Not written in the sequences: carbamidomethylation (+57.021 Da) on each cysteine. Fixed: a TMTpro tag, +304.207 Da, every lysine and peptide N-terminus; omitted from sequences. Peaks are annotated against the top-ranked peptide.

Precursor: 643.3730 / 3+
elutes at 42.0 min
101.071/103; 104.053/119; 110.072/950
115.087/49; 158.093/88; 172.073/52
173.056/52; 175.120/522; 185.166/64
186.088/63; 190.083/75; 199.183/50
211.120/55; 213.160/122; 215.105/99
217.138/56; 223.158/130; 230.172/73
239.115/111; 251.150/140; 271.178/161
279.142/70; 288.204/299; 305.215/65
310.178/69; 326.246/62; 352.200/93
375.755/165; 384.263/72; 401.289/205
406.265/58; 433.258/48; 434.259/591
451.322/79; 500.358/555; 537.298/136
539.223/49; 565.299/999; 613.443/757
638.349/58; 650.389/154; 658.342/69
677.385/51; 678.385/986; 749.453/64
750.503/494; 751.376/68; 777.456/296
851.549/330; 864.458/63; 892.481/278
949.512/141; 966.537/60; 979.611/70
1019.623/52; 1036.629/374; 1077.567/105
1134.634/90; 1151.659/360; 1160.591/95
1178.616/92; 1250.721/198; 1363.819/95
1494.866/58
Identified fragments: 175.12 = y1, 288.20 = y2, 401.29 = y3, 500.36 = y4, 613.44 = y5, 750.50 = y6, 375.76 = y6^2, 851.55 = y7, 979.61 = y8, 1036.63 = y9, 1151.66 = y10, 1250.72 = y11, 1363.82 = y12, 1494.87 = y13, 434.26 = b1, 565.30 = b2, 678.39 = b3, 777.46 = b4, 892.48 = b5, 949.51 = b6, 1077.57 = b7, 1178.62 = b8, 658.34 = b9^2, 158.09 = y1-NH3, 271.18 = y2-NH3, 384.26 = y3-NH3, 1134.63 = y10-NH3, 1160.59 = b8-H2O, 406.27 = a1, 650.39 = a3, 173.06 = internal DG, 185.17 = internal LV-CO, 186.09 = internal GQ, 211.12 = internal TH-CO, 213.16 = internal LV, 215.11 = internal VD, 223.16 = internal HL-CO, 239.12 = internal TH, 251.15 = internal HL, 326.25 = internal LVL, 352.20 = internal THL, 101.07 = imm Q, 104.05 = imm M, 110.07 = imm H, 305.22 = tag ion
Top hit: EMLVDGQTHLVLIR
Reliability: 99%
Modified residues: only the fixed ones
Monoisotopic mass: 1927.0886 Da
Error: +4.5 ppm
Share of listed intensity explained: 90%
Protein's organism: Mus musculus
Observed mass: 1927.097 Da

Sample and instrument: Species of origin: Mus musculus. Experimental condition: material: medial prefrontal cortex. The protease here was trypsin. Spectra were acquired on Orbitrap Fusion Lumos.